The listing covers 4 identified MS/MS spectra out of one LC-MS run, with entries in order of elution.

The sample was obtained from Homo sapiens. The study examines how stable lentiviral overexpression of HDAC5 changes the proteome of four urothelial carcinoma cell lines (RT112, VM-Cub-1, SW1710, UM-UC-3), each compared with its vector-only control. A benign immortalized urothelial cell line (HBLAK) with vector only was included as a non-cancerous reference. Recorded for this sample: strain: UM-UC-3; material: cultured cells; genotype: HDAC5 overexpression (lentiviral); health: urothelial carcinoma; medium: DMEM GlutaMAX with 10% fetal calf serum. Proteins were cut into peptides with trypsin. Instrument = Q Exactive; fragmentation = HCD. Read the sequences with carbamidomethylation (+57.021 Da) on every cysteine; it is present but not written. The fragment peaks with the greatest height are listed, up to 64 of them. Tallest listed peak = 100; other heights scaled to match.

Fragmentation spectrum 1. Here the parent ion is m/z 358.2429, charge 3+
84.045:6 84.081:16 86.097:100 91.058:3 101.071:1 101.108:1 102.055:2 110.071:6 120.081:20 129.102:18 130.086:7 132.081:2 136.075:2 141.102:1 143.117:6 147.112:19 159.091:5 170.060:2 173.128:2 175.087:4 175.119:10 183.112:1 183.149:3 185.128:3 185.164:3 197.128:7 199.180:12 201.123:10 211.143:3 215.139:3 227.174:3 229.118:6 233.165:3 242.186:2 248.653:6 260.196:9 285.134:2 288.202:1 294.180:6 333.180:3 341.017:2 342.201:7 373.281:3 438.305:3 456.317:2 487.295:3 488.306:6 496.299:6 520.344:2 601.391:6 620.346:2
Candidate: KILTPIIFK 0.99
PTMs: none
Protein: Small ribosomal subunit protein mS22 (MRPS22, P82650)
Organism: Homo sapiens
Order taken from the database: K1-I2, L3-T4
Marked peaks: 84.081 (imm K-NH3), 86.097 (imm L/I), 101.108 (a1), 120.081 (imm F), 129.102 (y1-H2O), 130.086 (y1-NH3), 147.112 (y1), 183.149 (int(PI-CO)), 197.128 (int(LT-H2O)), 199.180 (int(IL-CO)), 211.143 (int(PI)), 215.139 (int(LT)), 227.174 (int(IL)), 242.186 (b2), 294.180 (y2), 438.305 (b4-H2O), 456.317 (b4), 520.344 (y4)

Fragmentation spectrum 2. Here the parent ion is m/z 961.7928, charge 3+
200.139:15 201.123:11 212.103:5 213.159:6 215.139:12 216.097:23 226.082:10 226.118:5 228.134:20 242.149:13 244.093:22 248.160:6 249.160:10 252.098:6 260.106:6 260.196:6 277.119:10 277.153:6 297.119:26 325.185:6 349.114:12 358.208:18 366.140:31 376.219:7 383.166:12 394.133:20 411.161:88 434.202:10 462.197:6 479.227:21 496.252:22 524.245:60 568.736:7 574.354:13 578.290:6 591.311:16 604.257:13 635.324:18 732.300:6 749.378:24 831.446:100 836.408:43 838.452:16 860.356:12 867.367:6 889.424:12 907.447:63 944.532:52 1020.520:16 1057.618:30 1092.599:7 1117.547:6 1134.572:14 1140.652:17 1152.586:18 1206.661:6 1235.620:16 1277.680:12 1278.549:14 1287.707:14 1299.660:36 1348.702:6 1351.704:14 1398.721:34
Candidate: NENCTLQFEAAWALTNIASGTSQQTK 0.99
PTMs: only the fixed ones
Protein: Importin subunit alpha-7 (KPNA6, O60684)
Organism: Homo sapiens
Order taken from the database: N1-E2, N3-L6, F8-A11, W12-A13, G20-T21, S22-Q23, T25-K26
Marked peaks: 216.097 (a2), 226.082 (b2-H2O), 244.093 (b2), 248.160 (y2), 358.208 (y3-H2O), 376.219 (y3), 591.311 (y5), 732.300 (b6), 749.378 (y7), 836.408 (y8), 860.356 (b7), 907.447 (y9), 1020.520 (y10), 1117.547 (y11-NH3), 1134.572 (y11), 1235.620 (y12), 1278.549 (b11), 1348.702 (y13)

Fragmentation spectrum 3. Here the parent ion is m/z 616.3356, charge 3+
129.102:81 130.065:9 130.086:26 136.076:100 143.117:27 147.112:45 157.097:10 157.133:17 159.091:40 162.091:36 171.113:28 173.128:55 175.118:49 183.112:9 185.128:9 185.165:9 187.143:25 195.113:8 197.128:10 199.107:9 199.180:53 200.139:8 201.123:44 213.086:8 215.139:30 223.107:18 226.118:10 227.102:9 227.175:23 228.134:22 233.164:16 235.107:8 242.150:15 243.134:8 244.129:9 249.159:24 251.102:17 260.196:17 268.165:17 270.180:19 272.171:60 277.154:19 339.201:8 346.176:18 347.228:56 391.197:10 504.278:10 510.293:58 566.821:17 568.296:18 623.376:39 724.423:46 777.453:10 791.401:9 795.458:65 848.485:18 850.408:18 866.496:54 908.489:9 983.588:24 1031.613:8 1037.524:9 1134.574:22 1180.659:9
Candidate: IGVFSYGSGLAATLYSLK 0.99
PTMs: none
Protein: Hydroxymethylglutaryl-CoA synthase, cytoplasmic (HMGCS1, Q01581)
Organism: Homo sapiens
Order taken from the database: I1-G2, F4-S5, G7-L10
Marked peaks: 129.102 (y1-H2O), 130.086 (y1-NH3), 136.076 (imm Y), 143.117 (a2), 147.112 (y1), 157.097 (int(GV)), 157.133 (int(LA-CO)), 171.113 (b2), 173.128 (int(SL-CO)), 183.112 (int(SL-H2O)), 185.128 (int(LA)), 187.143 (int(TL-CO)), 197.128 (int(TL-H2O)), 201.123 (int(SL)), 215.139 (int(TL)), 223.107 (int(SY-CO)), 226.118 (int(AAT-H2O)), 235.107 (int(FS)), 242.150 (int(GLA)), 244.129 (int(AAT)), 249.159 (int(LY-CO)), 251.102 (int(SY)), 260.196 (y2), 270.180 (b3), 277.154 (int(LY)), 347.228 (y3), 391.197 (int(GVFS)), 504.278 (b5), 510.293 (y4), 623.376 (y5), 724.423 (y6), 777.453 (y7-H2O), 795.458 (y7), 848.485 (y8-H2O), 850.408 (b9-H2O), 866.496 (y8), 1180.659 (y12)

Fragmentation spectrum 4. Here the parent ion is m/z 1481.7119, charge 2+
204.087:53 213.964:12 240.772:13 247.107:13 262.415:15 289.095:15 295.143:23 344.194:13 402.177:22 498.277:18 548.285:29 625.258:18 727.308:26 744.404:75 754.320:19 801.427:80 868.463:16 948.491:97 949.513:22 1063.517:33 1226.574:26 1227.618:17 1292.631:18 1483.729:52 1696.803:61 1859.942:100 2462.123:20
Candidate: FFYDQAFAIYGGVSGLYDFGPVGCALK 0.90
PTMs: only the fixed ones
Protein: Glycine--tRNA ligase (GARS1, P41250)
Organism: Homo sapiens
Order taken from the database: Y3-Y10, G11-V13, S14-L16, P21-V22, G23-K27
Marked peaks: 289.095 (int(GCA)), 295.143 (b2), 402.177 (int(GCAL)), 548.285 (y5), 744.404 (y7), 754.320 (b6-H2O), 801.427 (y8), 948.491 (y9), 1063.517 (y10), 1226.574 (y11), 1483.729 (y14), 1696.803 (y17)